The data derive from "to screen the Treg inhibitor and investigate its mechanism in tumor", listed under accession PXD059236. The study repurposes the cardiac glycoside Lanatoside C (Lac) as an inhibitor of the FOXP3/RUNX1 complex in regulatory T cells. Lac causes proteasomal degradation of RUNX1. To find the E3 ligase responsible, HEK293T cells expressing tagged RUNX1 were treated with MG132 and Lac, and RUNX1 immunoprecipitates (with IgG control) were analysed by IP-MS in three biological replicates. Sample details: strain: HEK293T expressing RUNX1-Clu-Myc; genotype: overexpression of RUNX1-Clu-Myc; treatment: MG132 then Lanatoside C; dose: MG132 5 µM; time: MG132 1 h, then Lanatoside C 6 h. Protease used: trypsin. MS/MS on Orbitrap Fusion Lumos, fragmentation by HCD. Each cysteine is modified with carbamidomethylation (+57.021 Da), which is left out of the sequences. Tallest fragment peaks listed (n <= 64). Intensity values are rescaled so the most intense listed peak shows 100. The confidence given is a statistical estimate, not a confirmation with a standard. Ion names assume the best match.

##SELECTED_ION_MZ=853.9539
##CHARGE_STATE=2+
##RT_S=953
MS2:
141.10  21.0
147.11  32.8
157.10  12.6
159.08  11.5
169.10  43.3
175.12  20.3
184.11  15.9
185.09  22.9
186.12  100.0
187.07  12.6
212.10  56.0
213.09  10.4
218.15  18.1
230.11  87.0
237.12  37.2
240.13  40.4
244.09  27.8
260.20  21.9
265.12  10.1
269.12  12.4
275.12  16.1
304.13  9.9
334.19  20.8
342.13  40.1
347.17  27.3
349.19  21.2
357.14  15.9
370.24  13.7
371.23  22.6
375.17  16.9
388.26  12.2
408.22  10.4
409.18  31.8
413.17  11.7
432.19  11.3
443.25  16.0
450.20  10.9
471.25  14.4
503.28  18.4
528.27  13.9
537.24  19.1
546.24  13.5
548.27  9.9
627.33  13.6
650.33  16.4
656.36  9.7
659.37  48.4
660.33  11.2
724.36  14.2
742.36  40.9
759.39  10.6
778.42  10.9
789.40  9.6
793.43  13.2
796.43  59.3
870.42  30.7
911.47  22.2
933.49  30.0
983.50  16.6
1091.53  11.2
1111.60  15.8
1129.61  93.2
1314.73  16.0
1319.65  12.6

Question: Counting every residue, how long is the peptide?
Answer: Its length is 16 residues.

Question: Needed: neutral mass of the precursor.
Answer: Applying (m/z − 1.00728) × 2 yields 1705.893 Da.

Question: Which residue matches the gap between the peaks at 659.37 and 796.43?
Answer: The spacing comes out at 137.06. That corresponds to histidine (H), residue mass 137.06.

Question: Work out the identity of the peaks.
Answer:
- y1, 147.11
- y2, 260.20
- y3, 388.26
- y4, 503.28
- y6, 659.37
- y7, 796.43
- y8, 933.49
- y10, 1129.61
- y12, 1314.73
- b3, 230.11
- b5, 450.20
- b9, 911.47
- b13, 1319.65
- b13²⁺, 660.33
- b14²⁺, 724.36
- y3-H2O, 370.24
- y3-NH3, 371.23
- b3-H2O, 212.10
- b4-H2O, 375.17
- b5-H2O, 432.19
- int(PVH), 334.19
- int(YGK), 349.19
- int(HGVN(deam)), 409.18
- int(PVHH), 471.25
- int(PVHHG), 528.27
- int(PVHHGV), 627.33

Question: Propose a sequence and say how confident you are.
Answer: GATYGKPVHHGVN(deam)QLK
Assignment confidence: 0.99

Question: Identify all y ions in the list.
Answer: y1, y2, y3, y4, y6, y7, y8, y10 and y12.

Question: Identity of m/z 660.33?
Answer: For m/z 660.33, the assignment is b13²⁺: the first 13 residues (GATYGKPVHHGVN), charge 2+.

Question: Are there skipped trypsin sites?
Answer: No site was missed.

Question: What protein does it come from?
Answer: Large ribosomal subunit protein eL15 (RPL15, P61313), residues 78 to 93.